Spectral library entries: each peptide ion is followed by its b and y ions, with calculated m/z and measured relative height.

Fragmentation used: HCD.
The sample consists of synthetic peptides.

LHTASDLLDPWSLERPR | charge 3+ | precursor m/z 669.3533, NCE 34
175.119;0.12 "y1"
214.640;0.02 "y3 2+"
251.150;0.43 "b2"
272.172;0.06 "y2"
352.198;0.05 "b3"
428.273;0.02 "y3"
472.259;0.02 "y7 2+"
520.785;1.00 "y8 2+"
557.315;0.02 "y4"
625.294;0.02 "b6"
691.383;0.11 "y11 2+"
738.378;0.01 "b7"
757.432;0.04 "y6"
792.412;0.05 "y13 2+"
827.931;0.11 "y14 2+"
878.455;0.25 "y15 2+"
943.511;0.02 "y7"
946.984;0.02 "y16 2+"
966.489;0.03 "b9"
1040.564;0.07 "y8"

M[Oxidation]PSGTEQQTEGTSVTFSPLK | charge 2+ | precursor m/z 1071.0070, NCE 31
147.113;0.25 "y1"
245.095;0.45 "b2"
260.197;0.10 "y2"
332.127;0.12 "b3"
357.250;1.00 "y3"
389.149;0.05 "b4"
444.282;0.69 "y4"
490.197;0.12 "b5"
591.350;0.24 "y5"
619.239;0.12 "b6"
692.398;0.63 "y6"
747.298;0.06 "b7"
791.466;0.10 "y7"
875.356;0.07 "b8"
878.498;0.28 "y8"
979.546;0.15 "y9"
997.489;0.16 "y19 2+"
1036.567;0.68 "y10"
1105.447;0.04 "b10"
1165.610;0.39 "y11"
1266.658;0.63 "y12"
1394.716;0.30 "y13"
1522.775;0.26 "y14"
1651.817;0.14 "y15"
1752.865;0.06 "y16"
1809.886;0.13 "y17"
1896.919;0.08 "y18"

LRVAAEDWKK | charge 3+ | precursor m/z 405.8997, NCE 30
147.113;1.00 "y1"
231.147;0.22 "y3 2+"
270.192;0.24 "b2"
275.208;0.21 "y2"
288.661;0.09 "y4 2+"
369.261;0.18 "b3"
440.298;0.45 "b4"
461.287;0.18 "y3"
511.335;0.62 "b5"
576.314;0.34 "y4"
640.378;0.17 "b6"
705.357;0.13 "y5"
755.405;0.25 "b7"
776.394;0.10 "y6"

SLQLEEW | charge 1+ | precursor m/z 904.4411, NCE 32
201.123;0.29 "b2"
205.097;0.16 "y1"
329.182;1.00 "b3"
334.140;0.10 "y2"
442.266;0.24 "b4"
571.309;0.14 "b5"

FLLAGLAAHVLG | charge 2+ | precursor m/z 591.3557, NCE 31
189.123;0.05 "y2"
261.160;1.00 "b2"
374.244;0.31 "b3"
425.251;0.15 "y4"
445.281;0.06 "b4"
447.763;0.03 "b9 2+"
461.279;0.03 "y10 2+"
496.288;0.08 "y5"
497.298;0.04 "b10 2+"
502.302;0.04 "b5"
567.325;0.13 "y6"
615.386;0.02 "b6"
680.409;0.05 "y7"
737.430;0.37 "y8"
808.468;0.41 "y9"
894.520;0.04 "b9"
921.552;0.41 "y10"
993.588;0.05 "b10"
1034.636;0.03 "y11"

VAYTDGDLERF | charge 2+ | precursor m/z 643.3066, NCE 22
166.086;0.03 "y1"
171.113;0.46 "b2"
322.187;0.09 "y2"
334.176;0.24 "b3"
435.224;0.13 "b4"
451.230;0.09 "y3"
476.722;0.04 "y8 2+"
550.251;0.10 "b5"
558.254;0.97 "y9 2+"
560.767;0.15 "b10 2+"
564.314;0.10 "y4"
593.772;0.10 "y10 2+"
607.272;0.01 "b6"
679.341;0.09 "y5"
722.299;0.03 "b7"
736.362;0.37 "y6"
835.383;0.03 "b8"
851.389;0.68 "y7"
952.437;1.00 "y8"
964.426;0.03 "b9"
1115.500;0.82 "y9"
1186.537;0.25 "y10"

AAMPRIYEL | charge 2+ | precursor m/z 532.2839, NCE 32
132.102;0.15 "y1"
143.081;0.10 "b2"
274.122;0.01 "b3"
395.727;0.02 "y6 2+"
461.247;0.01 "y7 2+"
527.276;0.04 "b5"
640.360;0.04 "b6"
693.393;0.03 "y5"
790.446;1.00 "y6"
803.423;0.11 "b7"
921.486;0.27 "y7"
932.466;0.20 "b8"
992.523;0.06 "y8"

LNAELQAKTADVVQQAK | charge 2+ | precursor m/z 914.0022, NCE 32
147.113;0.08 "y1"
218.150;0.42 "y2"
228.134;0.58 "b2"
299.171;0.33 "b3"
346.208;0.50 "y3"
428.214;1.00 "b4"
474.267;0.42 "y4"
541.298;0.25 "b5"
573.336;0.42 "y5"
672.404;0.33 "y6"
700.399;0.42 "y13 2+"
741.402;0.17 "b14 2+"
787.431;0.33 "y7"
800.439;0.25 "y15 2+"
857.460;0.17 "y16 2+"
858.468;0.50 "y8"
959.516;0.83 "y9"
969.536;0.25 "b9"
1087.611;0.58 "y10"
1155.600;0.17 "b11"
1158.648;0.67 "y11"
1254.669;0.17 "b12"
1286.706;0.42 "y12"
1353.737;0.17 "b13"
1399.790;0.17 "y13"